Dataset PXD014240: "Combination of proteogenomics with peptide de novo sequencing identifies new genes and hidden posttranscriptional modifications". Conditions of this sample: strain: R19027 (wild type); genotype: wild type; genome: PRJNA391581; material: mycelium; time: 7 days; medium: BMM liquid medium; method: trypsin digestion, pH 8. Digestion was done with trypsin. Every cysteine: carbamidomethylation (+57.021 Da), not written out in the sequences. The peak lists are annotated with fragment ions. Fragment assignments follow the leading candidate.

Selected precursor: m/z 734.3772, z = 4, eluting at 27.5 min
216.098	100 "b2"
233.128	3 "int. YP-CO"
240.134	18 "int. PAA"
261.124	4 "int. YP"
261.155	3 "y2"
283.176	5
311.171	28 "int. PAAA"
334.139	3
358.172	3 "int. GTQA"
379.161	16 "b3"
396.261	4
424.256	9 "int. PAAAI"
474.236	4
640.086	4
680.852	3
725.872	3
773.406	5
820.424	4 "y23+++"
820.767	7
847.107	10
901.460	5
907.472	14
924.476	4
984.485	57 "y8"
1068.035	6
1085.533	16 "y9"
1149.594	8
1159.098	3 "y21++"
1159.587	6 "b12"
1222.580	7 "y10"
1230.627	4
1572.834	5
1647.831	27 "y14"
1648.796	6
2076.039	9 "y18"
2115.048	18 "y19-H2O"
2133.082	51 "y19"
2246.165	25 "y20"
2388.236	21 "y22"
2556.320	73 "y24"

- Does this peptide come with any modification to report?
  No, none.

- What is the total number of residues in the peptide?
  27 amino acid residues.

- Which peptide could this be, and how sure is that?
  SQYPAAAIGTQAKPSQLHTPQNQQQNK (99%)

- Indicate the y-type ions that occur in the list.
  y2, y8, y9, y10, y14, y18, y19, y20, y21, y22, y23 and y24.

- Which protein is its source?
  Uncharacterized protein (SMACR_08185, A0A8S8ZL67), residues 113 to 139.

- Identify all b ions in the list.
  b2, b3 and b12.

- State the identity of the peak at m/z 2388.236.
  For m/z 2388.236, the assignment is y22: the last 22 residues (AAIGTQAKPSQLHTPQNQQQNK), charge 1+.